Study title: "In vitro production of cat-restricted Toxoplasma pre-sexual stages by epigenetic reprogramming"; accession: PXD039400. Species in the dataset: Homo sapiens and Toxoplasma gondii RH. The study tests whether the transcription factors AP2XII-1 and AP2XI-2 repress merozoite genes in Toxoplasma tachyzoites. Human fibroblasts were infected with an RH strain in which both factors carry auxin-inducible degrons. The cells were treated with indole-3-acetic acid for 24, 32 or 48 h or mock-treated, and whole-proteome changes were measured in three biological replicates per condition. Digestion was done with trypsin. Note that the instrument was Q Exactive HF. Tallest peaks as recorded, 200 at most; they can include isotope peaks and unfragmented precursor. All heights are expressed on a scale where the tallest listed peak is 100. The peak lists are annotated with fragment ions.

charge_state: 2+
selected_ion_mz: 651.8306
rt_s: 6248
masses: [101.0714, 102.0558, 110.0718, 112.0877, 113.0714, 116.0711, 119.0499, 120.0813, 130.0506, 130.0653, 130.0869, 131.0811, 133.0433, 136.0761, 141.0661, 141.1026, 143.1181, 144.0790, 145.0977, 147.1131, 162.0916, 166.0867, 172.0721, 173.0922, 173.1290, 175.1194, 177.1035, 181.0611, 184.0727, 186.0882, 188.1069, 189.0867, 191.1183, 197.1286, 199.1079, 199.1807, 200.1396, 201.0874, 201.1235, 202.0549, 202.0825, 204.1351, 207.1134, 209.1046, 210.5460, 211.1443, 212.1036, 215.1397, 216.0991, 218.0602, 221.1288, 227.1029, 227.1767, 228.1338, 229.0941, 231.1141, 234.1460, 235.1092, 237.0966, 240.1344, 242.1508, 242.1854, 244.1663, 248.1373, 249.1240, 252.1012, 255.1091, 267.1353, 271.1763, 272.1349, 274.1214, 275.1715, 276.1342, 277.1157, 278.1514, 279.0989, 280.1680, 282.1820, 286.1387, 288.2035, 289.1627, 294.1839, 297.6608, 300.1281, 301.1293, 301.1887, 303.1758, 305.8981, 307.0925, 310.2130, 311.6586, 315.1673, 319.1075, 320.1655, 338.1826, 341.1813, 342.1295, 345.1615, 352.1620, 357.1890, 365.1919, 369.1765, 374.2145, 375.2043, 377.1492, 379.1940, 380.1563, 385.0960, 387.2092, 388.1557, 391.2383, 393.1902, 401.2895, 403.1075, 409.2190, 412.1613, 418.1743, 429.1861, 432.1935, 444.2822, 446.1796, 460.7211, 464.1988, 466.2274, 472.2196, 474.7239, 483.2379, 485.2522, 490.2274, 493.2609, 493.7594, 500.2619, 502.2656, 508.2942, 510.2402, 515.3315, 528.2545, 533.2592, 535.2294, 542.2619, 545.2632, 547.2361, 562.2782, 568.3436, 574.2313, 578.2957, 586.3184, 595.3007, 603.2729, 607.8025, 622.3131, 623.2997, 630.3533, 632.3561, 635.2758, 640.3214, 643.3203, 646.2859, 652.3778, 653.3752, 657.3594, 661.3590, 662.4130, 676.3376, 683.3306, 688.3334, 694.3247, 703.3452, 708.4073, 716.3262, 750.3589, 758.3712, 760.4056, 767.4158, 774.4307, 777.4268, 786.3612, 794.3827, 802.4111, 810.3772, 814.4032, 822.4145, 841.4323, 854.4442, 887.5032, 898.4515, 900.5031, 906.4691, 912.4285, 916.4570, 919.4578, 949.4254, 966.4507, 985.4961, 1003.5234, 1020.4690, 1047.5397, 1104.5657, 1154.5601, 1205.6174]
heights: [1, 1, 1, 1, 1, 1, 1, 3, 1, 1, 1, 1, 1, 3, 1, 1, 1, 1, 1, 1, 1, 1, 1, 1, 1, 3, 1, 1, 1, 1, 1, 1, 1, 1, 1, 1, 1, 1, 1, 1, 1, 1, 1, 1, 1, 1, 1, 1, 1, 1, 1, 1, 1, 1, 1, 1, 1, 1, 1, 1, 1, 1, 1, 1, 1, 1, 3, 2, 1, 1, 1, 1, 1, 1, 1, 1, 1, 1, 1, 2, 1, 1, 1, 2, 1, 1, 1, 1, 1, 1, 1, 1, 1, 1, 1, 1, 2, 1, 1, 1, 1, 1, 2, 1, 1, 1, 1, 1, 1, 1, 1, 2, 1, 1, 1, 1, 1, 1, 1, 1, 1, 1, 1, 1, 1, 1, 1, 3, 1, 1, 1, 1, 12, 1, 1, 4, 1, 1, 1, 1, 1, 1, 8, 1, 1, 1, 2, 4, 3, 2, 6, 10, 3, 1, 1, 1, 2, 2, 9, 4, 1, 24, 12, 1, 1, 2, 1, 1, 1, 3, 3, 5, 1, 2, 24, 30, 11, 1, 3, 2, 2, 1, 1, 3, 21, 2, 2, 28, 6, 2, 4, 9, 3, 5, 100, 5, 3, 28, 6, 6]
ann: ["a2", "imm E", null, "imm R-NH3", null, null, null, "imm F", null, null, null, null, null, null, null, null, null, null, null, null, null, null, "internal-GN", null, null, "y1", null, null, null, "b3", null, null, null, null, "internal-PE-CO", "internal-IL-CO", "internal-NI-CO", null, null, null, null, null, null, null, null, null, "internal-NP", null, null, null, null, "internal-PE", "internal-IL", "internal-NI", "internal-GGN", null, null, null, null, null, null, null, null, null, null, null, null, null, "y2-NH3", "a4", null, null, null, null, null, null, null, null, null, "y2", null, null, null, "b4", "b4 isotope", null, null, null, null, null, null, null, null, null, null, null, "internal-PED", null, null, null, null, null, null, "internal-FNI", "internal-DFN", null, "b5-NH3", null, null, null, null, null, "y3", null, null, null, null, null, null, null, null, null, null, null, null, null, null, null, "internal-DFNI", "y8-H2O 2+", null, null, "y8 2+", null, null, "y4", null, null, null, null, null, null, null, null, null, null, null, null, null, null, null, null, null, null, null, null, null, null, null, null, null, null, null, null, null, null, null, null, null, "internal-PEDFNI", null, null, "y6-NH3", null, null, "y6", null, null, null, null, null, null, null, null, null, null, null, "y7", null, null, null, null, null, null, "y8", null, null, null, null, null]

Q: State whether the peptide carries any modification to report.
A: No, there is none to report.

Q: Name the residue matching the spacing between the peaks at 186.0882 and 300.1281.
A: A gap of 114.0399 fits asparagine (N), residue mass 114.0429.

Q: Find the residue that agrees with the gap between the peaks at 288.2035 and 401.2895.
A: Observed 113.0860, residue mass 113.0841, matched to leucine or isoleucine (L/I).

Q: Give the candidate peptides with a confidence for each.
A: {"AGGNPEDFNILR": "99%"}

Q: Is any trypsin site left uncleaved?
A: Zero missed sites.